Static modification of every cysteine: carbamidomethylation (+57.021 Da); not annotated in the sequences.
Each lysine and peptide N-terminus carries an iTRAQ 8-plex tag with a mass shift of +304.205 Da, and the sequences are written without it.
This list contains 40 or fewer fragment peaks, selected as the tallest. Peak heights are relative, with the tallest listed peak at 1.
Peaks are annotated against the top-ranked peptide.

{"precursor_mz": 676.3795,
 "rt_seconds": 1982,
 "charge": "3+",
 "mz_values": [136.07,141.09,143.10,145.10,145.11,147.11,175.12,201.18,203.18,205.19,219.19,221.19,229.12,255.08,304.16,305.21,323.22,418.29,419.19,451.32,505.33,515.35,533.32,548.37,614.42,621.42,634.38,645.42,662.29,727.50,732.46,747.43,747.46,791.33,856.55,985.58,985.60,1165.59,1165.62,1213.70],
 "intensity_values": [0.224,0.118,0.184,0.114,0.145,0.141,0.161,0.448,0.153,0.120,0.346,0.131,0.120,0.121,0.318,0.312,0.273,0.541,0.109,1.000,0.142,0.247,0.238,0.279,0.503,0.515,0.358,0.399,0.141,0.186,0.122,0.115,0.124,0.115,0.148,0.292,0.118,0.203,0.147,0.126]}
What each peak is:
ion	m/z
y(1)	451.32
y(3)	621.42
b(1)	418.29
b(2)	505.33
b(3)	634.38
b(4)	747.46
b(8)	1165.59
y(4)-NH3	732.46
Putative peptide: LSELSDSELQGLK
Est. probability: 99%
Other candidates: none in contention
Mods: only the fixed ones | Monoisotopic mass: 2026.1408 Da

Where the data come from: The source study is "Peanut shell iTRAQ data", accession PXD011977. The sample originates from Arachis hypogaea. The sample: run type: fraction series; material: shell; extract: high-pH reversed-phase peptide fraction; itraq channels: mixed treatment conditions. The peptides come from proteins digested with trypsin. Recorded on TripleTOF 5600.